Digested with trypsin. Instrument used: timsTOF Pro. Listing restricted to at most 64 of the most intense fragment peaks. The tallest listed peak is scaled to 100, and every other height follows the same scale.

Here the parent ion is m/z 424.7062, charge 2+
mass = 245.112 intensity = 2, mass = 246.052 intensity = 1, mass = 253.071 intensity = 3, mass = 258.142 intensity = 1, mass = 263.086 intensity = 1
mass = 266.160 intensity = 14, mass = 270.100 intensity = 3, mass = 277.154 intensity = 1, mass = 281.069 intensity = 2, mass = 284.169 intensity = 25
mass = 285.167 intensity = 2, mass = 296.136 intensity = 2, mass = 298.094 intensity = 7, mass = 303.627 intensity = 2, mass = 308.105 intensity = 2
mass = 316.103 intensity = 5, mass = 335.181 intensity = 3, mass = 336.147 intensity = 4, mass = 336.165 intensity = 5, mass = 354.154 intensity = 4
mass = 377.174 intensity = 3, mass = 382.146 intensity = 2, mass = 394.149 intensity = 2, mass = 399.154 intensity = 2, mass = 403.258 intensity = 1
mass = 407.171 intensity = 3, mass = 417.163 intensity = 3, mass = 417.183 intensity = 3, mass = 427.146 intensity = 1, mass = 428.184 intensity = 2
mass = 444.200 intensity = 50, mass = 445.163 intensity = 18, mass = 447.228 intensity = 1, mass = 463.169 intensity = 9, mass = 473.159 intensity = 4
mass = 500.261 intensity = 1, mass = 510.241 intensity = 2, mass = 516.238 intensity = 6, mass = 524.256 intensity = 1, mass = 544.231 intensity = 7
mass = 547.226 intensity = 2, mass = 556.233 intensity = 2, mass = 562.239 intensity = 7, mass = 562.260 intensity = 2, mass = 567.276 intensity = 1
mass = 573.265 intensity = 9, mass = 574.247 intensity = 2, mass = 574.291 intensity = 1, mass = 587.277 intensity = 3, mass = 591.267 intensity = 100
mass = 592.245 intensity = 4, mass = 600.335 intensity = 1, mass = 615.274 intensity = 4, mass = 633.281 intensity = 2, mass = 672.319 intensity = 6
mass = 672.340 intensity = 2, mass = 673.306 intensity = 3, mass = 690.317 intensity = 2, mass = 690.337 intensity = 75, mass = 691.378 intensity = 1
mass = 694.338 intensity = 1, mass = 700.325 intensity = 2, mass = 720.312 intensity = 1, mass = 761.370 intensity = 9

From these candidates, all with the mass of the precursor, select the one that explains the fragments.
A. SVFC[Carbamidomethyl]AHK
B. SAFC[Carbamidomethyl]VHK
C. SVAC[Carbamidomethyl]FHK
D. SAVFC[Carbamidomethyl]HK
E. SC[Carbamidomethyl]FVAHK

D - SAVFC[Carbamidomethyl]HK. Tally of matched b and y ions: 2 for A, 3 for B, 5 for C, 7 for D and 2 for E.

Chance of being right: 99%
Marked peaks:
284.17: y2 +HK
444.20: y3 +C[Carbamidomethyl]
591.27: y4 +F
296.14: y4++
690.34: y5 +V
761.37: y6 +A
258.14: b3 +SAV
266.16: y2-H2O
673.31: y5-NH3
547.23: b5-H2O
270.10: int C[Carbamidomethyl]H-CO
298.09: int C[Carbamidomethyl]H
308.11: int FC[Carbamidomethyl]
407.17: int VFC[Carbamidomethyl]
445.16: int FC[Carbamidomethyl]H
544.23: int VFC[Carbamidomethyl]H